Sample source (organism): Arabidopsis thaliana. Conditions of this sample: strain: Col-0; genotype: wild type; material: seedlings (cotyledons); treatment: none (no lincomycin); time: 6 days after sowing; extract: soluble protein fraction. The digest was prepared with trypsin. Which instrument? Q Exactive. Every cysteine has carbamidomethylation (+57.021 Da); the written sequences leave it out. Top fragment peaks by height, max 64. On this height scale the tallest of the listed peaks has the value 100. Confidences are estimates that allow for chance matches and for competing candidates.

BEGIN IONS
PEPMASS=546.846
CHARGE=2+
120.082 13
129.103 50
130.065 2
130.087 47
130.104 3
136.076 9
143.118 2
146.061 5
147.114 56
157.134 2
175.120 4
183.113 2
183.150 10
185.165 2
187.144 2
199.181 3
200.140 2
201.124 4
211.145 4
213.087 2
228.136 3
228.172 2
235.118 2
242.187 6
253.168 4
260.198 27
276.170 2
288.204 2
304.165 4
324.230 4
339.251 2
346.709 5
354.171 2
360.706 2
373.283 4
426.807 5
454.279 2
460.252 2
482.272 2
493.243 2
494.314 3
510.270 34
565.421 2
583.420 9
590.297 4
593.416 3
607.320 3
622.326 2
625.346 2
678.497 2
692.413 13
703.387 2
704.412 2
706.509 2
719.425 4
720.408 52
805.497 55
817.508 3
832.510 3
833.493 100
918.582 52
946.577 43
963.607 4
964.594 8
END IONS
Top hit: (pyro)-QELRPLLLK
Est. probability: 99%
Modifications: cyclisation to pyroglutamate on the N-terminus
Chemical formula: C51H89N13O13
Bonds covered: 7 of 8
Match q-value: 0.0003
Neutral mass: 1091.677 Da
Stretches of unproven order: Q1-E2
Assignments: 833.493 (b7) | 147.114 (y1) | 805.497 (a7) | 720.408 (b6) | 918.582 (a8) | 129.103 (y1-H2O) | 130.087 (y1-NH3) | 946.577 (b8) | 510.270 (b4) | 260.198 (y2) | 692.413 (a6) | 183.150 (internal PL-CO) | 583.420 (y5) | 242.187 (y2-H2O) | 426.807 (y7++) | 304.165 (b5++) | 373.283 (y3) | 211.145 (internal PL) | 324.230 (internal PLL) | 590.297 (b5-NH3) | 607.320 (b5) | 354.171 (b3) | 213.087 (a2) | 360.706 (b6++) | 493.243 (b4-NH3) | 703.387 (b6-NH3) | 482.272 (a4)